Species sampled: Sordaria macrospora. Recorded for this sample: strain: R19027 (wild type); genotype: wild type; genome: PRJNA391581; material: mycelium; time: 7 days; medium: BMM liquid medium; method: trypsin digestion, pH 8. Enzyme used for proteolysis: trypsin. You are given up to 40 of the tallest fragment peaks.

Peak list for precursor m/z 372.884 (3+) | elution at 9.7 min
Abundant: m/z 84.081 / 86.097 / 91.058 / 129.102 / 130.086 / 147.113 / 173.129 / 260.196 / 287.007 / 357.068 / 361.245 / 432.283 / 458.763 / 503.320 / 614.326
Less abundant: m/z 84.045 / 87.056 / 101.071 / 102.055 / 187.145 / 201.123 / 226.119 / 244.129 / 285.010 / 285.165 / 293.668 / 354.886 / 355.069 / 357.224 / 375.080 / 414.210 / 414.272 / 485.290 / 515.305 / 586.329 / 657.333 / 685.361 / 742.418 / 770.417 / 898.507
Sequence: SLRQEAATLK
Estimated confidence: 99%
Explained intensity: 69%
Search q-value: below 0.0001
Protein's organism: Sordaria macrospora
Residues the ladder does not order: Q4-E5
What each peak is: 84.05 is imm. E-H2O | 84.08 is imm. K-NH3 | 86.10 is imm. L/I | 101.07 is imm. Q | 102.06 is imm. E | 129.10 is y1-H2O+ | 130.09 is y1-NH3+ | 147.11 is y1+ | 173.13 is a2+ | 201.12 is b2+ | 226.12 is int(AAT-H2O) | 244.13 is int(AAT) | 260.20 is y2+ | 285.17 is int(RQ) | 357.22 is b3+ | 361.25 is y3+ | 414.21 is int(RQE) | 414.27 is y4-H2O+ | 432.28 is y4+ | 458.76 is y8++ | 503.32 is y5+ | 515.31 is y9++ | 586.33 is a5+ | 614.33 is b5+ | 685.36 is b6+ | 898.51 is y8-H2O+